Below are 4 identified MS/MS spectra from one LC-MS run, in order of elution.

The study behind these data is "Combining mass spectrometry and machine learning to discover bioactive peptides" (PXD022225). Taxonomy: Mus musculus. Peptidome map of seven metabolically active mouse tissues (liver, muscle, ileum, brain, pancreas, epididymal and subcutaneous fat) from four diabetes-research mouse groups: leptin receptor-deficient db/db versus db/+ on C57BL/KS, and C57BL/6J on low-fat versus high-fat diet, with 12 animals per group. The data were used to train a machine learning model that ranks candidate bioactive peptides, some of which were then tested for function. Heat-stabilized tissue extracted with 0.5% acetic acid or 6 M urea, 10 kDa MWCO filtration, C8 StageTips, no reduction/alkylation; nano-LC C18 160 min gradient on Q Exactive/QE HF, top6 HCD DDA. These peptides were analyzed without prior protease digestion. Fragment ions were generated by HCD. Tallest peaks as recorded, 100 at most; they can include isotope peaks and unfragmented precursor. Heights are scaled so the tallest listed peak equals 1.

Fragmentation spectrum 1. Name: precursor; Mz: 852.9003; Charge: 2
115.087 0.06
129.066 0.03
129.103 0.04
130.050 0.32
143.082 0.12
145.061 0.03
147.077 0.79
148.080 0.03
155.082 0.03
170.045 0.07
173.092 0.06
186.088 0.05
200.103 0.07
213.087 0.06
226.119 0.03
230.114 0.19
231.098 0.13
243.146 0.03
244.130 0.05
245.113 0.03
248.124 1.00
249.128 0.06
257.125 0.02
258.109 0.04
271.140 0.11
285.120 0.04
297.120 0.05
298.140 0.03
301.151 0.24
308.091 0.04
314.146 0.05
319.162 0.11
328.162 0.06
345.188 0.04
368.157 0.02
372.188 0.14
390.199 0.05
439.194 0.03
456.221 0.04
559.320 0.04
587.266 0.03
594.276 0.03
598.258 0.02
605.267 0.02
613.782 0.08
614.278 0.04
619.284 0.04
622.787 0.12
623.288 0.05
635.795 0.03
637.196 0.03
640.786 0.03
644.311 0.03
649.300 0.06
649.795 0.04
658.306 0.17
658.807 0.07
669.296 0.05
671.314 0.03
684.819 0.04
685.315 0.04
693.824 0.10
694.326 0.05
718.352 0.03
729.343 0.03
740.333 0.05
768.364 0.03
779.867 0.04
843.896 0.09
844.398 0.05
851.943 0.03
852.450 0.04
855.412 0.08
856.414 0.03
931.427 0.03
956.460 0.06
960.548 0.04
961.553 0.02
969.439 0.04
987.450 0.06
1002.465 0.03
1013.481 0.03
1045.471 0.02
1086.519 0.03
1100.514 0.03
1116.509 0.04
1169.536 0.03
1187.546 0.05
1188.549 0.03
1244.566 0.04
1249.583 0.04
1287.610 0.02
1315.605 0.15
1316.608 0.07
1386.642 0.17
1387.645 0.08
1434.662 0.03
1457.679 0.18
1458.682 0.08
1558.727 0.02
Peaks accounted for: 147.08 is y1; 248.12 is y2; 319.16 is y3; 390.20 is y4; 987.45 is y11; 1086.52 is y12; 1249.58 is y13; 1434.66 is y15; 143.08 is b2; 271.14 is b3; 328.16 is b4; 456.22 is b5; 619.28 is b6; 718.35 is b7; 855.41 is b8; 956.46 is b9; 1013.48 is b10; 1100.51 is b11; 1187.55 is b12; 594.28 is b12 2+; 1244.57 is b13; 622.79 is b13 2+; 1315.61 is b14; 658.31 is b14 2+; 1386.64 is b15; 693.82 is b15 2+; 1457.68 is b16; 729.34 is b16 2+; 1558.73 is b17; 779.87 is b17 2+; 129.07 is y1-H2O; 130.05 is y1-NH3; 230.11 is y2-H2O; 231.10 is y2-NH3; 301.15 is y3-H2O; 372.19 is y4-H2O; 969.44 is y11-H2O; 439.19 is b5-NH3; 1169.54 is b12-H2O; 613.78 is b13-H2O 2+; 649.30 is b14-H2O 2+; 684.82 is b15-H2O 2+; 115.09 is a2; 243.15 is a3; 1287.61 is a14; 843.90 is p-H2O 2+; 145.06 is internal-GS; 155.08 is internal-AT-H2O; 173.09 is internal-AT; 186.09 is internal-QG; 200.10 is internal-AQ; 226.12 is internal-AAT-H2O; 244.13 is internal-AAT; 257.13 is internal-AQG; 314.15 is internal-QGQ; 148.08 is y1 13C; 249.13 is y2 13C; 614.28 is b13-H2O 2+ 13C; 623.29 is b13 2+ 13C; 658.81 is b14 2+ 13C; 685.32 is b15-H2O 2+ 13C; 694.33 is b15 2+ 13C; 844.40 is p-H2O 2+ 13C; 856.41 is b8 13C; 1188.55 is b12 13C; 1316.61 is b14 13C; 1387.65 is b15 13C; 1458.68 is b16 13C
Proposed sequence: AAQGQYVHTGSSGAAATQ 99%
Order not fixed by the main ion series: none

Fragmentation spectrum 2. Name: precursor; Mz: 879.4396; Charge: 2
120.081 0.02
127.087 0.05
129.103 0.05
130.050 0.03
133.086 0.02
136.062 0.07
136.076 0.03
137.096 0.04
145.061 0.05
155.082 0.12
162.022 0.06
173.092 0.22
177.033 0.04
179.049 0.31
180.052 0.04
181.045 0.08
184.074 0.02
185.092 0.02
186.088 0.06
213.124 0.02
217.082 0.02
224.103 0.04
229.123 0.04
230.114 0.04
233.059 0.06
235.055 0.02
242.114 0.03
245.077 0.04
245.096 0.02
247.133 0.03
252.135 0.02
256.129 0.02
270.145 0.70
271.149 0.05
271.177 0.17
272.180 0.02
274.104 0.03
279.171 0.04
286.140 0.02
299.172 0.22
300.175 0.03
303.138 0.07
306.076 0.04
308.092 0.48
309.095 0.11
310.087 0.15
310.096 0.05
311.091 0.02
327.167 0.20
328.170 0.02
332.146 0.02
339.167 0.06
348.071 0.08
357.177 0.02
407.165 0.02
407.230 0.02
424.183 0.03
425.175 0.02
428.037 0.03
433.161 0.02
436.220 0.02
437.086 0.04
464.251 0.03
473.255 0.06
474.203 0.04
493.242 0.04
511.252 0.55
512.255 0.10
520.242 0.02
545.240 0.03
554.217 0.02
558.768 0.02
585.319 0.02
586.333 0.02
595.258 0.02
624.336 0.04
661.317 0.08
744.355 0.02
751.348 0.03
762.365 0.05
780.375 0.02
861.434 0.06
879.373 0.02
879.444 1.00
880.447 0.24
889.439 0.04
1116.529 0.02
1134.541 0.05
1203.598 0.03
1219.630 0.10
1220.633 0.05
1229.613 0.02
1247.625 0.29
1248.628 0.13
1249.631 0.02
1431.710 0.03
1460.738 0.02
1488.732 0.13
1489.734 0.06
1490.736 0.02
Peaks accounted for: 173.09 is y2; 270.15 is y3; 327.17 is y4; 511.25 is y6; 624.34 is y7; 586.33 is b5; 889.44 is b8; 1134.54 is b11; 1247.63 is b12; 1431.71 is b14; 1488.73 is b15; 155.08 is y2-H2O; 252.14 is y3-H2O; 493.24 is y6-H2O; 1116.53 is b11-H2O; 558.77 is b11-H2O 2+; 1229.61 is b12-H2O; 1219.63 is a12; 1460.74 is a15; 879.44 is p 2+; 224.10 is internal-PSG-H2O; 242.11 is internal-PSG; 274.10 is internal-ESG; 339.17 is internal-PSGP; 436.22 is internal-PSGPP; 271.15 is y3 13C; 328.17 is y4 13C; 512.26 is y6 13C; 1220.63 is a12 13C; 1248.63 is b12 13C; 1249.63 is b12 13C2; 1489.73 is b15 13C; 1490.74 is b15 13C2
Proposed sequence: RTLSQSSESGTLPSGPPG 90%
Order not fixed by the main ion series: R1-Q5, S6-E8, S9-T11, P13-S14, P17-G18

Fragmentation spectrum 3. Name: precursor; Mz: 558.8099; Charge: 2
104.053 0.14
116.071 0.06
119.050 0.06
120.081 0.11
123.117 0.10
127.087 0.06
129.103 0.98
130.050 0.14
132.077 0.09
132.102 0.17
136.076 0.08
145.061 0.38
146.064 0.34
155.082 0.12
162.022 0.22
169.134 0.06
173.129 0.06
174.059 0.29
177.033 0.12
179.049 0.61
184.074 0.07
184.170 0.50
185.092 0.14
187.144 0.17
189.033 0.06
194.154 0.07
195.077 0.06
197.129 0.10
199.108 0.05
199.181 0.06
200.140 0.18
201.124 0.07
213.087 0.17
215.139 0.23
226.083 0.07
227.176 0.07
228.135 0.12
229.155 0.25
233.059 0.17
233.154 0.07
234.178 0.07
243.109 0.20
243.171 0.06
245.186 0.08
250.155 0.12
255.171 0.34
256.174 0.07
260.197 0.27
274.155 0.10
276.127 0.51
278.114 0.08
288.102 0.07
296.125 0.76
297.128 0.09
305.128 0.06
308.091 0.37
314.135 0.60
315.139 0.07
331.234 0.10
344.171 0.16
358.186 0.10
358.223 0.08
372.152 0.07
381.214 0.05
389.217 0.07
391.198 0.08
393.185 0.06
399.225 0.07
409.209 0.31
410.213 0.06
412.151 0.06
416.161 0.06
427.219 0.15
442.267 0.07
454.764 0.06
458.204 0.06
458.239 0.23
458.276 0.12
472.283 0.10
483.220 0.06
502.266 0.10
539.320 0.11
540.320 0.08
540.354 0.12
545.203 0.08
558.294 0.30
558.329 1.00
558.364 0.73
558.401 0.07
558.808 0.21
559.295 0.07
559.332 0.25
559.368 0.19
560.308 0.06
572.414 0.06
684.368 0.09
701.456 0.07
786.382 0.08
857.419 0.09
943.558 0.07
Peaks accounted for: 132.10 is y1; 260.20 is y2; 331.23 is y3; 572.41 is y5; 701.46 is y6; 943.56 is y8; 472.28 is y8 2+; 174.06 is b1; 288.10 is b2; 416.16 is b3; 545.20 is b4; 786.38 is b6; 857.42 is b7; 243.17 is y2-NH3; 558.81 is p 2+; 104.05 is imm M
Proposed sequence: (ac)-MNQEKLAKL 90%
Order not fixed by the main ion series: K5-L6

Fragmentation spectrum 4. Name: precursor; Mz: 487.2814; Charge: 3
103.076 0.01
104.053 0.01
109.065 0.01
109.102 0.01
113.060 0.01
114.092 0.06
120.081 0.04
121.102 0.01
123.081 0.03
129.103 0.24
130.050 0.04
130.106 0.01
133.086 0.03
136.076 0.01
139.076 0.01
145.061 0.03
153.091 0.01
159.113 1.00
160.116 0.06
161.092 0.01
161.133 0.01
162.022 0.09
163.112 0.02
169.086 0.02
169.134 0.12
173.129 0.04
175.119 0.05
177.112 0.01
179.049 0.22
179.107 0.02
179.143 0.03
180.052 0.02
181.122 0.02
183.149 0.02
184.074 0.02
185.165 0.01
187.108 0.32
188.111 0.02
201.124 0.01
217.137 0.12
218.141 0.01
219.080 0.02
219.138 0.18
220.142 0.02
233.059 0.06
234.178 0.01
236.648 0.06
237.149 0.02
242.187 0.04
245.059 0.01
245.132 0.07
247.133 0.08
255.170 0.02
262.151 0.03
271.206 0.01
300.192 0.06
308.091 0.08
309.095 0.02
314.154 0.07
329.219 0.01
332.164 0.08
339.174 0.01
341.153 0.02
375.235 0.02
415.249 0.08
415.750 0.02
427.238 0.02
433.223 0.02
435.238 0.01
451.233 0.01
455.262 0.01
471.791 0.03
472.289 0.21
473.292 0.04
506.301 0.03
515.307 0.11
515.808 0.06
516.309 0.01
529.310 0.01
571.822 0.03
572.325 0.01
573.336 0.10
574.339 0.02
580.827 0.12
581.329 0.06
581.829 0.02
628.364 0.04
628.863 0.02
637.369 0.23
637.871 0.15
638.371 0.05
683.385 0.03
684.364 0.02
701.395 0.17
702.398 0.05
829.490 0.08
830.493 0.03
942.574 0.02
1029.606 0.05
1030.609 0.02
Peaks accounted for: 175.12 is y1; 262.15 is y2; 375.24 is y3; 472.29 is y4; 236.65 is y4 2+; 573.34 is y5; 701.40 is y6; 829.49 is y7; 415.25 is y7 2+; 942.57 is y8; 471.79 is y8 2+; 1029.61 is y9; 515.31 is y9 2+; 580.83 is y10 2+; 637.37 is y11 2+; 187.11 is b2; 300.19 is b3; 455.26 is y4-NH3; 683.39 is y6-H2O; 684.36 is y6-NH3; 506.30 is y9-H2O 2+; 571.82 is y10-H2O 2+; 628.36 is y11-H2O 2+; 159.11 is a2; 173.13 is internal-SL-CO; 201.12 is internal-SL; 217.14 is internal-LM-CO; 219.08 is internal-MS; 242.19 is internal-LK; 245.13 is internal-LM; 314.15 is internal-LMS-H2O; 329.22 is internal-SLK; 332.16 is internal-LMS; 104.05 is imm M; 160.12 is a2 13C; 188.11 is b2 13C; 218.14 is internal-LM-CO 13C; 237.15 is y4 2+ 13C; 415.75 is y7 2+ 13C; 473.29 is y4 13C; 515.81 is y9 2+ 13C; 516.31 is y9 2+ 13C2; 572.33 is y10-H2O 2+ 13C; 574.34 is y5 13C; 581.33 is y10 2+ 13C; 581.83 is y10 2+ 13C2; 628.86 is y11-H2O 2+ 13C; 637.87 is y11 2+ 13C; 638.37 is y11 2+ 13C2; 702.40 is y6 13C; 830.49 is y7 13C; 1030.61 is y9 13C
Proposed sequence: SVLMSLKQTPLSR 99%
Order not fixed by the main ion series: S1-V2